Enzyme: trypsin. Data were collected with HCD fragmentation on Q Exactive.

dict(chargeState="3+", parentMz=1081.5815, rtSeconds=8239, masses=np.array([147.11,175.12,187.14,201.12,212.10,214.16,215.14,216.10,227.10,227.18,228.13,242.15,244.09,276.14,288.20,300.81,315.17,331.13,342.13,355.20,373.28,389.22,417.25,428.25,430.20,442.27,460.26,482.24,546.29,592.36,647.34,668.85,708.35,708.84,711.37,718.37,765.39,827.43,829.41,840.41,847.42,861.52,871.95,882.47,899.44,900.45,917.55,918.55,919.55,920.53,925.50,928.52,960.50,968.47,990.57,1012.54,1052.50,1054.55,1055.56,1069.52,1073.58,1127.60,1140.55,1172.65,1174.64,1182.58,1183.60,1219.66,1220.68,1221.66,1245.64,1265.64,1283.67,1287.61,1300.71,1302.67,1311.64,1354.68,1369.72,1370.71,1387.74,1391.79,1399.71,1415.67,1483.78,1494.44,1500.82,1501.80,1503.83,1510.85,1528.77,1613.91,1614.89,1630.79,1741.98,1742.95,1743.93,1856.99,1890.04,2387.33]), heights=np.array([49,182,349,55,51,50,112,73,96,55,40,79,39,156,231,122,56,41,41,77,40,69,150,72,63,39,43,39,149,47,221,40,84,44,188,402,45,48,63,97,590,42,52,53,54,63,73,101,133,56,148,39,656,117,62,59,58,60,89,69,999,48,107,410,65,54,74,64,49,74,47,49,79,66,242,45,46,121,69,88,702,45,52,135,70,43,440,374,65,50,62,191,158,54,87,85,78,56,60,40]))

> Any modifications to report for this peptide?
No, none to report.

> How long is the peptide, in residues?
It has 28 residues.

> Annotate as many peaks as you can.
175.12 = y1+; 288.20 = y2+; 417.25 = y3+; 546.29 = y4+; 647.34 = y5+; 718.37 = y6+; 847.42 = y7+; 960.50 = y8+; 1073.58 = y9+; 1172.65 = y10+; 1300.71 = y11+; 1387.74 = y12+; 1500.82 = y13+; 1613.91 = y14+; 1741.98 = y15+; 215.14 = b2+; 925.50 = b8+; 1054.55 = b9+; 1182.58 = b10+; 1283.67 = b11+; 1354.68 = b12+; 871.95 = b15++; 315.17 = y5-H2O++; 829.41 = y7-H2O+; 1055.56 = y9-H2O+; 1369.72 = y12-H2O+; 1370.71 = y12-NH3+; 1483.78 = y13-NH3+; 1265.64 = b11-H2O+; 668.85 = b12-H2O++; 187.14 = a2+; 201.12 = internal-IS; 214.16 = internal-QI-CO; 216.10 = internal-SQ; 227.10 = internal-PE; 227.18 = internal-II; 228.13 = internal-QV; 242.15 = internal-QI; 244.09 = internal-DQ; 276.14 = internal-FQ; 355.20 = internal-PEK; 389.22 = internal-FQI; 428.25 = internal-ISQV; 442.27 = internal-QIIS; 460.26 = internal-AFQI; 711.37 = internal-PEKDQI

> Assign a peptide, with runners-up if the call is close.
TLPEKDQIEQTAFQIISQVILEATEEIR
Match probability: 0.99
Likely interfering peptide: SENVQDLLLLDVTPLSLGIETAGGVMTVLIK/3 at m/z 1080.27, with 147.11 = y1+; 331.13 = b3+; 373.28 = y3+; 430.20 = b4+; 899.44 = b8+; 917.55 = y9+; 1012.54 = b9+